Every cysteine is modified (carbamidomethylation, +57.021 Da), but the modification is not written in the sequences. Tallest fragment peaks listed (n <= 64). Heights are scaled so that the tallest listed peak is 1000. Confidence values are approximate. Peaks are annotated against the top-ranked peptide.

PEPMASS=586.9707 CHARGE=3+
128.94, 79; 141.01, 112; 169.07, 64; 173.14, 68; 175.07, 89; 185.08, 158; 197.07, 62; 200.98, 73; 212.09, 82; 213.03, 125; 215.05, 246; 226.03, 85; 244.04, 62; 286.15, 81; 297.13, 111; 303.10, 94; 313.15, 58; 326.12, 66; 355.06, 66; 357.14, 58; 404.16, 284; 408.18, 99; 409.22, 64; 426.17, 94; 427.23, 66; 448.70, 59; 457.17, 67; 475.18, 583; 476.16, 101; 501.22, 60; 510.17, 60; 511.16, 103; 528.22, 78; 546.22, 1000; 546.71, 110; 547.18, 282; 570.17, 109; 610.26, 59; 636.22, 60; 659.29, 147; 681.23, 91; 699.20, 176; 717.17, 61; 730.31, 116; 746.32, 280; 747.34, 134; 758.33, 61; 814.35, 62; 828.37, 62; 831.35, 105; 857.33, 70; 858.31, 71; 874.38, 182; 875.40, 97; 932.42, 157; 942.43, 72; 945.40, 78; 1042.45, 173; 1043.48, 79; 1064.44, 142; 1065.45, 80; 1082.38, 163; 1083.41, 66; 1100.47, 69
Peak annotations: y6 546.22 | y5 475.18 | y4 404.16 | y8 746.32 | y2-NH3 215.05 | y10 874.38 | b8-H2O 699.20 | y12 1042.45 | y7 659.29 | y8 M+1 747.34 | b7-H2O 570.17 | y5 M+1 476.16 | y10 M+1 875.40 | b5-H2O 426.17 | y3 303.10 | y1 175.07 | b3-H2O 212.09 | y12 M+1 1043.48 | b2 128.94 | y6-H2O 528.22 | y11 945.40 | b11 942.43 | b13 1100.47 | y5-H2O 457.17 | b9 814.35 | b8 717.17 | b6 501.22
Leading candidate: AGTLTGSEPAGASLAATAGR
Assignment confidence: 0.99
Also possible: none
Modifications: none; Chemical formula: C72H123N23O28; Calculated mass: 1757.8908 Da; Precursor mass error: -0.3 ppm; Intensity explained: 57%; Bonds covered: 13 of 19; Protein match: Aldehyde dehydrogenase (Tery_1926, Q113Z3); Position in protein: 201-220; Protein's organism: Trichodesmium erythraeum; Neutral mass: 1757.890 Da

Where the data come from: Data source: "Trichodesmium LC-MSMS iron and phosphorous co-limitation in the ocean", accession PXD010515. Material from Trichodesmium erythraeum IMS101 was analysed. Sample conditions: strain: IMS101. Digested with trypsin. Run on Orbitrap Fusion. MS2 resolution: low (0.5 m/z tolerance).